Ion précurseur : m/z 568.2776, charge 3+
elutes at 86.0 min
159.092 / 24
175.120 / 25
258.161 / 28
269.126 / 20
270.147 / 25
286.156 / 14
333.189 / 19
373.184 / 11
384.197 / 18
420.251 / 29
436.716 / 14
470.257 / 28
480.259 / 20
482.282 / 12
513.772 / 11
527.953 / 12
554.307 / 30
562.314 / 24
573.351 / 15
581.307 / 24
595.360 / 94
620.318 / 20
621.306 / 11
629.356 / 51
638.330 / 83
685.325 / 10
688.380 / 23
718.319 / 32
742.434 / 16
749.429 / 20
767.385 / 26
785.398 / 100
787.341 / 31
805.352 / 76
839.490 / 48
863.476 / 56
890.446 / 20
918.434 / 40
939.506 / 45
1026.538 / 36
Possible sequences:
1. FRDPSDSIFGTFGTR | 0.99
Modifications: none
Elemental formula: C76H111N21O24
Monoisotopic mass: 1701.8111 Da
Precursor error: -0.1 ppm
Precursor neutral mass: 1701.811 Da
Order not fixed by the main ion series: F1-D6, G13-T14
Explained peaks: 785.398 (y7), 638.330 (y6), 805.352 (b7), 918.434 (b8), 718.319 (b6), 787.341 (b7-18), 767.385 (y7-18), 175.120 (y1), 581.307 (y5), 620.318 (y6-18), 890.446 (a8), 480.259 (y4), 333.189 (y3), 384.197 (y7-18(2+)), 621.306 (y6-17)

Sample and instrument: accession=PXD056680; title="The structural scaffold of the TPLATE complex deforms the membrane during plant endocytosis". This sample is of Arabidopsis thaliana origin. Protein cleavage by trypsin.